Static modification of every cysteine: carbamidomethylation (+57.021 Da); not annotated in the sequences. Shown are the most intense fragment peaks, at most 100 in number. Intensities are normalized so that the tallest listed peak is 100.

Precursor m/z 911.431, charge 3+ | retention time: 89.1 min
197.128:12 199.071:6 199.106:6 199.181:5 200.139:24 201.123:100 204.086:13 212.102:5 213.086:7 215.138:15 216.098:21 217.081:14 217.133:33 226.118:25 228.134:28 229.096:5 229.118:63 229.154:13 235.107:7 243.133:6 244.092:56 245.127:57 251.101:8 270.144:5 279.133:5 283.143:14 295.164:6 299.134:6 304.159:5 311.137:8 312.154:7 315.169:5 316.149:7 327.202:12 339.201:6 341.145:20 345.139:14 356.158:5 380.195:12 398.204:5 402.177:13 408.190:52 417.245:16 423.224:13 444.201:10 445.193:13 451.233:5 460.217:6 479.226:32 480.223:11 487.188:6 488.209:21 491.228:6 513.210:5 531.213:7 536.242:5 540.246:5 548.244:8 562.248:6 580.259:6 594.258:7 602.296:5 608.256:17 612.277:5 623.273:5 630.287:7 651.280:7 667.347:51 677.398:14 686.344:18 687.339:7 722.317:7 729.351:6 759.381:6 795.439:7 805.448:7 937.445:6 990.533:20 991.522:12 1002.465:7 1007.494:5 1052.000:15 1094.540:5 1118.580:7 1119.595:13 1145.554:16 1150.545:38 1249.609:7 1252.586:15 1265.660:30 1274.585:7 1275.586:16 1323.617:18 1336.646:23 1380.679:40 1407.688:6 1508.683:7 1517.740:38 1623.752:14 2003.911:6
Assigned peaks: 201.123 a2 | 216.098 internal SGA | 229.118 b2 | 304.159 y2 | 316.149 b3 | 339.201 y5++ | 345.139 internal ESGA | 402.177 internal SGAW | 417.245 y3 | 444.201 b5 | 487.188 internal GYEH | 612.277 b6-H2O | 630.287 b6 | 677.398 y5 | 729.351 b7 | 759.381 y12++ | 805.448 y6 | 990.533 y8 | 1002.465 y16++ | 1052.000 y17++ | 1118.580 y9 | 1252.586 y21++ | 1265.660 y10 | 1380.679 y11 | 1517.740 y12 | 2003.911 y16
Suggested sequence: VESGAWVGYEHHDFQGQQFILER
ID confidence: secure, 99%
Formula: C124H174N34O37
Cleavages seen: 14 of 22
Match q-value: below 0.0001
Protein's organism: Danio rerio
Order not shown by the fragments: V1-E2, G4-A5, G8-H11, G16-Q17, F19-I20, E22-R23

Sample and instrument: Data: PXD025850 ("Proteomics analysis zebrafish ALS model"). Species: Danio rerio. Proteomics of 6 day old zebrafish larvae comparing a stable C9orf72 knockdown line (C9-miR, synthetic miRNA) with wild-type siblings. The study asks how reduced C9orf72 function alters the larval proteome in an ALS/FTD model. Peptides were generated by digestion with trypsin. Data acquired on Q Exactive.